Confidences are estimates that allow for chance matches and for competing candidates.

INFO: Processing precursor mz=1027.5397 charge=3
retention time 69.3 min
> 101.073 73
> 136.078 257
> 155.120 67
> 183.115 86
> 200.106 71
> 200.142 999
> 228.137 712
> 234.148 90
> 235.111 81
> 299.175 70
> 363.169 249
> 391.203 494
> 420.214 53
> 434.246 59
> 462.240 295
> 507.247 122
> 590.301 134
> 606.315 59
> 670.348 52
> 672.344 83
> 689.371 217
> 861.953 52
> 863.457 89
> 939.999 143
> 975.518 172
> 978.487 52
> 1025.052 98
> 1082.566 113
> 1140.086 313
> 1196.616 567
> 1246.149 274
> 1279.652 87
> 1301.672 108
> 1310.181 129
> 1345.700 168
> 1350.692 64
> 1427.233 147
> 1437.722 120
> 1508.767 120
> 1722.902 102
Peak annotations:
101.073  imm(Q)
136.078  imm(Y)
200.106  internal AQ
200.142  a2
228.137  b2
234.148  y2
235.111  internal YA
299.175  internal AQV
363.169  internal YAQ
391.203  b3
420.214  y4
434.246  a4
462.240  b4
507.247  y5
590.301  b5
606.315  y6
672.344  b6-17
689.371  b6
861.953  y17^2
863.457  y8
939.999  y19^2
975.518  y20^2
978.487  y9
1025.052  y21^2
1082.566  y22^2
1140.086  y23^2
1196.616  y24^2
1246.149  y25^2
1279.652  y12
1301.672  y26-17^2
1310.181  y26^2
1345.700  y27^2
1350.692  y13
1427.233  y28^2
1437.722  y14
1508.767  y15
1722.902  y17
Shortlist:
1. NIYAQVIDDVAGVTLASASTLDKEVSGESK (confident, 99%)
Modifications: none | Chemical formula: C132H218N34O50 | Calculated mass: 3079.5561 Da | Share of listed intensity explained: 97% | Cleavages seen: 21 of 29 | Protein: Large ribosomal subunit protein uL18 (rplR, A0AAW9JVY7) | Position in protein: 42-71 | Species: Carnobacterium maltaromaticum | Precursor neutral mass: 3079.597 Da | Order not shown by the fragments: N1-I2, G12-V13, T14-L15, S19-L21, K23-E24, G27-E28, S29-K30

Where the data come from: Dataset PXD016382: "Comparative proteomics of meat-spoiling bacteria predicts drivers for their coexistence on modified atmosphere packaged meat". Experimental condition: material: bacterial cells; medium: meat simulation medium; time: exponential growth phase. Proteins were subjected to digestion with trypsin. Tandem mass spectra were obtained on Q Exactive HF-X by means of HCD fragmentation.